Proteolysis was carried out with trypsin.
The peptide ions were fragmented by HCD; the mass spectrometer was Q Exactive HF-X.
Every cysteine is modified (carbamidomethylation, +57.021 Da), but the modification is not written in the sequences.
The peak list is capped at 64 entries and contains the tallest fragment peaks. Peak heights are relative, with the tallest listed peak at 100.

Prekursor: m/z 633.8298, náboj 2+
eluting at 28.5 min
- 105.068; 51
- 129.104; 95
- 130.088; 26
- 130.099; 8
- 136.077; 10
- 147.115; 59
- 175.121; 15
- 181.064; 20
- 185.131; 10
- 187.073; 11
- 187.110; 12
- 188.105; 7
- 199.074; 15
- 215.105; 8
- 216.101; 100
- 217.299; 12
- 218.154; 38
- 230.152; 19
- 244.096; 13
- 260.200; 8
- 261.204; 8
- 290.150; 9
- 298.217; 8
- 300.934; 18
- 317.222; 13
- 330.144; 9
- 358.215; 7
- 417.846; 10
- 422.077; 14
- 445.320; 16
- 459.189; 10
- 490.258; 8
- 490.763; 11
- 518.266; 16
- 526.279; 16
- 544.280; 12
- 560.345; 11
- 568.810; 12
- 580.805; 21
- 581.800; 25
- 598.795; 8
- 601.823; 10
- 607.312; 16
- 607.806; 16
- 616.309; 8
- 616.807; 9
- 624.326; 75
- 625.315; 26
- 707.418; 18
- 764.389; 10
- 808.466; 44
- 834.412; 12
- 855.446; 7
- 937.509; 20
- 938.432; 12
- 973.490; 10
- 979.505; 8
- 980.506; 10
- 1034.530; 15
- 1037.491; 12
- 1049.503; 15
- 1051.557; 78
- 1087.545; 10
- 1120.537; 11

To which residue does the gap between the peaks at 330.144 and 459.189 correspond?
It works out to 129.045, which fits glutamate (E) (residue mass 129.043).

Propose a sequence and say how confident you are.
SQNETFDKVAK
Confidence: almost certain
Alternatives: n/a

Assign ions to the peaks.
216.101 (b2+) | 129.104 (y1-H2O+) | 1051.557 (y9+) | 147.115 (y1+) | 808.466 (y7+) | 218.154 (y2+) | 130.088 (y1-NH3+) | 625.315 (prec-NH3++) | 581.800 (y10-NH3++) | 937.509 (y8+) | 707.418 (y6+) | 445.320 (y4+) | 526.279 (y9++) | 1034.530 (y9-NH3+) | 1049.503 (b9+) | 199.074 (b2-NH3+) | 317.222 (y3+) | 244.096 (int NE) | 1120.537 (b10+) | 560.345 (y5+) | 459.189 (b4+) | 330.144 (b3+) | 188.105 (a2+)

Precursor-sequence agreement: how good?
Calculated m/z 633.8199 implies an error of +15.7 ppm.

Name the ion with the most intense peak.
m/z 216.101 is due to b2+, that is, the first 2 residues (SQ), charge 1+.

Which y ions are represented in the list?
y1, y2, y3, y4, y5, y6, y7, y8 and y9.